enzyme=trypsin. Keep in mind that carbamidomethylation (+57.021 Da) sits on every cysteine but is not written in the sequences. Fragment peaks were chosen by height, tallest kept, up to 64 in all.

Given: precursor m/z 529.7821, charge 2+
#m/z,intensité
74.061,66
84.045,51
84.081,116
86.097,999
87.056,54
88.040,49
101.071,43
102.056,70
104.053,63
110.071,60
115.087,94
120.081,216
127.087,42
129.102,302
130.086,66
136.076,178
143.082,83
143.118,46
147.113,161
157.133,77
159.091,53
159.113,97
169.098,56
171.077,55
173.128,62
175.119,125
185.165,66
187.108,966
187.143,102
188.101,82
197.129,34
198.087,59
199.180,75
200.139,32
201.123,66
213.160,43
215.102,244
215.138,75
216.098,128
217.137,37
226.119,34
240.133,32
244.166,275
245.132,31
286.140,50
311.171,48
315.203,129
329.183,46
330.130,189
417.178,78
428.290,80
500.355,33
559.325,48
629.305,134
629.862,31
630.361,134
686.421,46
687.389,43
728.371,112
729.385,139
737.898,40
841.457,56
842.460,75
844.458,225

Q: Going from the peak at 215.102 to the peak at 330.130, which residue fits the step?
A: The gap equals 115.028 and corresponds to aspartate (D), which has a residue mass of 115.027.

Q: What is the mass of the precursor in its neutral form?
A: The expression (m/z − 1.00728) × 2 evaluates to 1057.550 Da.

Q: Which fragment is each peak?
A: [(147.113, "y1 +K"), (244.166, "y2 +P"), (315.203, "y3 +A"), (428.290, "y4 +I"), (559.325, "y5 +M"), (630.361, "y6 +A"), (844.458, "y8 +DV"), (215.102, "b2 +DV"), (330.130, "b3 +D"), (129.102, "y1-H2O"), (130.086, "y1-NH3"), (88.040, "a1"), (187.108, "a2"), (169.098, "int(AP)"), (217.137, "int(MI-CO)"), (245.132, "int(MI)"), (286.140, "int(DVA)"), (417.178, "int(DVAM)"), (84.081, "K-NH3 immonium"), (86.097, "L/I immonium"), (104.053, "M immonium")]

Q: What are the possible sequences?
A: DVDVAMIAPK [99%]

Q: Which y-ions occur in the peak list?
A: y1, y2, y3, y4, y5, y6 and y8.

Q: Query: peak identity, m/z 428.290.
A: The m/z 428.290 peak is y4, meaning the last 4 residues (IAPK), charge 1+.